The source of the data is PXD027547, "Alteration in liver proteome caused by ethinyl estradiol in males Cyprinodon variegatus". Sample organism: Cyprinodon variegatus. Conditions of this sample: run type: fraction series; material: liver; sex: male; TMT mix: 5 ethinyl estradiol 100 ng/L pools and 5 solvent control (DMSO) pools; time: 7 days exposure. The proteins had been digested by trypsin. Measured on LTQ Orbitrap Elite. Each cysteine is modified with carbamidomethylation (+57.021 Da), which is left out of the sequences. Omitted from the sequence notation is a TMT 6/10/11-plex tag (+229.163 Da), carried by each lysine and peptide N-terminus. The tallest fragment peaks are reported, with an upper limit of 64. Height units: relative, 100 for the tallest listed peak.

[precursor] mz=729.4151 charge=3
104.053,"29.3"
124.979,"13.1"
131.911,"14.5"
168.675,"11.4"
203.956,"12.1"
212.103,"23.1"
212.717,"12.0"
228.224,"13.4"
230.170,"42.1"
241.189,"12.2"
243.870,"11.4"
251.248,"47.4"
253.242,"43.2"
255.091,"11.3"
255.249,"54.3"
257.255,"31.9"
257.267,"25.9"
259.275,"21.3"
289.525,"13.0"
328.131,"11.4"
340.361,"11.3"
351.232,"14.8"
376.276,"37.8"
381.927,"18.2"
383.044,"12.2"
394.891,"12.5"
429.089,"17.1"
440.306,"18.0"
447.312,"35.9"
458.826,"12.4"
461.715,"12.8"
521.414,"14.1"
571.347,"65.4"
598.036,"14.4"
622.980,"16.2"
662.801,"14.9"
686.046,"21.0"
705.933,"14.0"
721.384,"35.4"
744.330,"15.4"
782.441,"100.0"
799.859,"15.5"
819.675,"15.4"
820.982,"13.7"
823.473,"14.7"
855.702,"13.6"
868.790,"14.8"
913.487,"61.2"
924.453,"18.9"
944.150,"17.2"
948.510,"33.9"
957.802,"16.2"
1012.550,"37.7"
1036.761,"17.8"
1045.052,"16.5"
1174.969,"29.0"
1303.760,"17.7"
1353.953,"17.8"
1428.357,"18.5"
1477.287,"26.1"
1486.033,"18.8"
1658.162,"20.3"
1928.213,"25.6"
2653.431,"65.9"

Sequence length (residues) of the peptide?
It contains 16 residues.

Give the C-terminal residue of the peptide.
Lysine [K].

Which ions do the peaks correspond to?
376.276 → y1
447.312 → y2
721.384 → y4
948.510 → y7
440.306 → b2
571.347 → b3
782.441 → b5
913.487 → b6
1012.550 → b7
104.053 → Imm-M
230.170 → intact tag

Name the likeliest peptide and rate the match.
PLMPNMVLIGGINCAK
Probability correct: 0.99

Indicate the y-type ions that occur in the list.
y1, y2, y4 and y7.